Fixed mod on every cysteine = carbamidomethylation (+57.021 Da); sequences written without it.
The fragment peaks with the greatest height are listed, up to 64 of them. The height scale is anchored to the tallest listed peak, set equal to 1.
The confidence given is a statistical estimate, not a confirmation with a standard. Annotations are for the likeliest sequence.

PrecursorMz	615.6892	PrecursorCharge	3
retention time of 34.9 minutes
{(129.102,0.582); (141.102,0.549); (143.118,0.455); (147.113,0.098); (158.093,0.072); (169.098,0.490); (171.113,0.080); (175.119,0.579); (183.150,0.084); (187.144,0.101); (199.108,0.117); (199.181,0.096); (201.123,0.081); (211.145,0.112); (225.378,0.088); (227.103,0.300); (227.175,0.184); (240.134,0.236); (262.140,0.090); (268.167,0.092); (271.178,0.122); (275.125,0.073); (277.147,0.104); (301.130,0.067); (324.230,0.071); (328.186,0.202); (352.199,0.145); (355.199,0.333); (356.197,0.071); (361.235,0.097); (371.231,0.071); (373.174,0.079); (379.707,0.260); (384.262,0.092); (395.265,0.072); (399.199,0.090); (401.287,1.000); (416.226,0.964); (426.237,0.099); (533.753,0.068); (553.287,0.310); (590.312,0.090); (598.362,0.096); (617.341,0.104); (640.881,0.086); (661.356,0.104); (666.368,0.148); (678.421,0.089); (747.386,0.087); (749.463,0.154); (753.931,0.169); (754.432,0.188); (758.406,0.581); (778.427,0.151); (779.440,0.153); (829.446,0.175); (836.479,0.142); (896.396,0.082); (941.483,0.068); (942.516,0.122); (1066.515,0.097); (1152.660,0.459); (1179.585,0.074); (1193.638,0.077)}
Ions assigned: 147.11 is y1 | 262.14 is y2 | 590.31 is y5 | 661.36 is y6 | 758.41 is y7 | 379.71 is y7^2 | 829.45 is y8 | 942.52 is y9 | 1152.66 is y11 | 640.88 is y12^2 | 753.93 is y14^2 | 171.11 is b2 | 268.17 is b3 | 129.10 is y1-18 | 373.17 is y3-18 | 143.12 is a2 | 240.13 is internal-APA | 271.18 is internal-AAK | 324.23 is internal-PLL | 355.20 is internal-PEK | 395.27 is internal-PLLA | 426.24 is internal-APEK | 678.42 is internal-PEKPLL | 754.43 is y14^2 isotope
Candidates, best first:
1) GLPAPEKPLLAPAAKEDK (confidence 0.99)
Chemical formula: C84H141N21O25
Calculated mass: 1844.0407 Da
Precursor error: +2.7 ppm
Explained intensity: 38%
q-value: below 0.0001
From protein: Small ribosomal subunit protein bS16 (rpsP, A0ABY6ICD4)
Neutral mass: 1844.046 Da
Further peaks fit a co-eluting peptide: TLHHYDEIGLLHPSGR (3+, m/z 615.65): 175.12 is y1 | 352.20 is b3 | 416.23 is y4 | 553.29 is y5 | 666.37 is y6 | 836.48 is y8 | 896.40 is b7 | 1179.59 is b10

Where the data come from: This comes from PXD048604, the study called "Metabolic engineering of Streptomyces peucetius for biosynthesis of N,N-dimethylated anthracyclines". The sample was prepared from Streptomyces peucetius subsp. caesius. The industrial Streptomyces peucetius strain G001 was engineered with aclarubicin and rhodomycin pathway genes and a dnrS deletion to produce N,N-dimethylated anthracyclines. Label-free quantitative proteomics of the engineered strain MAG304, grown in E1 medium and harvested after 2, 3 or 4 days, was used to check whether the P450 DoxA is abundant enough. The peptides come from proteins digested with trypsin. Mass spectrometer Q Exactive HF, fragmentation HCD.